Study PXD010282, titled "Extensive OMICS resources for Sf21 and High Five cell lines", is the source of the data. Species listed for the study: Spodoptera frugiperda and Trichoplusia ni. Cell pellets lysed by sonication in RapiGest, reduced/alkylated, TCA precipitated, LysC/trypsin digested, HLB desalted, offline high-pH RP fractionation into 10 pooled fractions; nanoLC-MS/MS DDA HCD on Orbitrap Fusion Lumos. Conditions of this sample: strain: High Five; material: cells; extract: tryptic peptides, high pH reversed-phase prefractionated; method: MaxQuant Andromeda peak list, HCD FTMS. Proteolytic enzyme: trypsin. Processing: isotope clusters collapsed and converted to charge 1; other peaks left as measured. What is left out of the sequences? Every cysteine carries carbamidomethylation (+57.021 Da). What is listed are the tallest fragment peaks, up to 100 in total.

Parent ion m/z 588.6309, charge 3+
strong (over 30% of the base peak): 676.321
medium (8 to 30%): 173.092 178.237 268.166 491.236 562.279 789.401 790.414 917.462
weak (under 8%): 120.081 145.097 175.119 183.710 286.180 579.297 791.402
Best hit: ATLAETLM(+15.99)QLNAANMR
P(correct): 0.99
Runners-up: none in contention
Mods: oxidation on M8 | Calculated monoisotopic mass: 1762.8706 Da | Bonds covered: 8 of 15 | Protein: Centrosomin isoform X1 (LOC113501081, A0A7E5WBV2) | Neutral mass: 1762.871 Da | Order not fixed by the main ion series: A1-T2, A4-M8, A13-M15
Assigned peaks: y1 +R 175.119, y4 +ANM 491.236, y5 +A 562.279, y6 +N 676.321, y7 +L 789.401, y8 +Q 917.462, b2 +AT 173.092, b3 +L 286.180, b3-H2O 268.166, a2 145.097